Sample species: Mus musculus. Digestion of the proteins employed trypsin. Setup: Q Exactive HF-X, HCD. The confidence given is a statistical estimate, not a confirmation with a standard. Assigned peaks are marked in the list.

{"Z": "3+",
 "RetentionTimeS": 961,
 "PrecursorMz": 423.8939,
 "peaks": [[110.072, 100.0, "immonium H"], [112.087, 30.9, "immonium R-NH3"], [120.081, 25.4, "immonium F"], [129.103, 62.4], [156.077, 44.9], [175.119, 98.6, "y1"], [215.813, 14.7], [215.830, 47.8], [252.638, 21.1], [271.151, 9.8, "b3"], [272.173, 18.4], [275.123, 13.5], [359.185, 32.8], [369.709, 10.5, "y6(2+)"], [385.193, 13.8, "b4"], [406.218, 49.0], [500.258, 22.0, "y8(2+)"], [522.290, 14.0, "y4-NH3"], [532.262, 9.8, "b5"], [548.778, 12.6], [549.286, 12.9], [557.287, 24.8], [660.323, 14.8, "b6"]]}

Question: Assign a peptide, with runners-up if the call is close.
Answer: GGRNFQAAHRR
Probability correct: 99%

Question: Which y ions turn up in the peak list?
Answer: y1, y6 and y8.

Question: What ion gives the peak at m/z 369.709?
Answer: That's y6(2+) at m/z 369.709, in other words the last 6 residues (QAAHRR), charge 2+.

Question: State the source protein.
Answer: PC4 and SFRS1-interacting protein (Psip1, Q99JF8), residues 288 to 298.

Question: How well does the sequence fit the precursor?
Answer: The calculated value is m/z 423.8939, and the resulting error is 0.0 ppm.